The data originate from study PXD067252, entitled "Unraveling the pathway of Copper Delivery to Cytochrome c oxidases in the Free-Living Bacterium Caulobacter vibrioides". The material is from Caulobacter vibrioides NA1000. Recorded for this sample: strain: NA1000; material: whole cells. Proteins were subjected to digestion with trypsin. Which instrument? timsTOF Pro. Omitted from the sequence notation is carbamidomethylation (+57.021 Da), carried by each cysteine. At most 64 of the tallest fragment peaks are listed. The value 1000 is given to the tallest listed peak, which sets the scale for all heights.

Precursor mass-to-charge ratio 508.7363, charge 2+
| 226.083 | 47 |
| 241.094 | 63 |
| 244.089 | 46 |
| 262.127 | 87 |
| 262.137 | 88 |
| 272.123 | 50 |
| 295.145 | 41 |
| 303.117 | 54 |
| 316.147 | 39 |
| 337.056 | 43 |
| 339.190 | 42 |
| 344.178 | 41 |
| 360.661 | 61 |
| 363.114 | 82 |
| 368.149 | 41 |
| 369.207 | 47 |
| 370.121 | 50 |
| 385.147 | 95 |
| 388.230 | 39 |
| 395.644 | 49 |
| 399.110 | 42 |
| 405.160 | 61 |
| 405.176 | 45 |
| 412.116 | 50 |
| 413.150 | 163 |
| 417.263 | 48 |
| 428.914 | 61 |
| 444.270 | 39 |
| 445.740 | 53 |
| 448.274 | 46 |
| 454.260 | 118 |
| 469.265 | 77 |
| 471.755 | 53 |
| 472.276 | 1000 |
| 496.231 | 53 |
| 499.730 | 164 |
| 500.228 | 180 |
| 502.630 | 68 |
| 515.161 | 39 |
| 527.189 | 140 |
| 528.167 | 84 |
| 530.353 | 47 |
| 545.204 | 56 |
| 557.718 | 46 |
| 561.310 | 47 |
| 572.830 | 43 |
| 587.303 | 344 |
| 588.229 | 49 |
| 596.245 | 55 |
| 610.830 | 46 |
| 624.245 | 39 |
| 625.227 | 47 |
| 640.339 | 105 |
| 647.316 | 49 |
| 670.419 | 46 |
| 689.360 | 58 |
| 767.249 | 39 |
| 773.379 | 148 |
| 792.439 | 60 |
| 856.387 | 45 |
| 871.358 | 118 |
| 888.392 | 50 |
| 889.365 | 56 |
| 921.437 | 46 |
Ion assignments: y2 +DK = 262.137, y4 +PI = 472.276, y5 +D = 587.303, y6 +W = 773.379, y7 +D = 888.392, b2 +QD = 244.089, b4 +WD = 545.204, y4-H2O = 454.260, b2-H2O = 226.083, b3-NH3 = 413.150, b4-H2O = 527.189, b4-NH3 = 528.167, b5-H2O = 624.245, b5-NH3 = 625.227, parent-H2O++ = 499.730, parent-NH3++ = 500.228
Leading candidate: QDWDPIDK, 99%
Mods: none
Calculated mass: 1015.4611 Da
Mass error: -3.0 ppm
Matched intensity: 51%
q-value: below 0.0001
Residues the ladder does not order: P5-I6, D7-K8